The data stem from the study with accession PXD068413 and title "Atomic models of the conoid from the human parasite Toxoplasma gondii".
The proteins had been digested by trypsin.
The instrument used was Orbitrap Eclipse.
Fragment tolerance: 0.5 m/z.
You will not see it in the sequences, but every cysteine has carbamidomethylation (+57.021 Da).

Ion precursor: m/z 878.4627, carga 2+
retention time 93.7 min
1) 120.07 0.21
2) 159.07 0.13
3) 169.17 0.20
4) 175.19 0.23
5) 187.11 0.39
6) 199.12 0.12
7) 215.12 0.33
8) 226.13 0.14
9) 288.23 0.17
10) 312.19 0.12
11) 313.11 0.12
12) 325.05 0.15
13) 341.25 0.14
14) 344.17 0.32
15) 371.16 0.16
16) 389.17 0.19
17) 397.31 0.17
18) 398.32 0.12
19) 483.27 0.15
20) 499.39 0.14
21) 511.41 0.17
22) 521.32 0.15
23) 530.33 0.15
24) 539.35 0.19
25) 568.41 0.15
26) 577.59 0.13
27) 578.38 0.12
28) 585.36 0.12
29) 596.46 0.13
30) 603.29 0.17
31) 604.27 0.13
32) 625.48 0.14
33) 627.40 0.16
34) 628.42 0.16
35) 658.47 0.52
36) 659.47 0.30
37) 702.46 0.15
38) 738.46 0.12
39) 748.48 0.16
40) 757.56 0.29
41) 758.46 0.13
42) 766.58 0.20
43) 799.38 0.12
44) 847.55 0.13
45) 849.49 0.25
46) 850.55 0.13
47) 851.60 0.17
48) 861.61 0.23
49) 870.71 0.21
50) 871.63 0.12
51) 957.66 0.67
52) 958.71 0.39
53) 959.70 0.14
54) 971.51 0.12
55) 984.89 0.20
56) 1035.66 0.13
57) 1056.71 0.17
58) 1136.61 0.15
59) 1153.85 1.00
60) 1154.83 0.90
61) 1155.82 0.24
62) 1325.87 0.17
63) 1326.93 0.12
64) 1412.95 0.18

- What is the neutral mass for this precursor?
  1754.911 Da; that is (m/z − 1.00728) times 2.

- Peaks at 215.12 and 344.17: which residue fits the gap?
  They sit 129.05 apart, and that matches glutamate (E) (residue mass 129.04).

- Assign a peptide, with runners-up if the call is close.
  DVESGDPVSLVGALEIR
Confidence: high, 99%
Other candidates: none

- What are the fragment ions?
  y1+ 175.19
y2+ 288.23
y4+ 530.33
y6+ 658.47
y7+ 757.56
y8+ 870.71
y9+ 957.66
y10+ 1056.71
y11+ 1153.85
y11++ 577.59
y13+ 1325.87
y14+ 1412.95
b2+ 215.12
b3+ 344.17
b6+ 603.29
b8+ 799.38
b6-H2O+ 585.36
a2+ 187.11
a10+ 971.51
y7+ isotope 758.46
y8+ isotope 871.63
y9+ isotope 958.71
y11+ isotope 1154.83
y13+ isotope 1326.93

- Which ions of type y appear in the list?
  y1, y2, y4, y6, y7, y8, y9, y10, y11, y13 and y14.

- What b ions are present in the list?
  b2, b3, b6 and b8.

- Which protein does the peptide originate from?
  ICE family protease (Caspase) p20 domain-containing protein (TGME49_278975, S8ESH8), residues 624 to 640.

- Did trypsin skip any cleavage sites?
  Missed cleavages: none.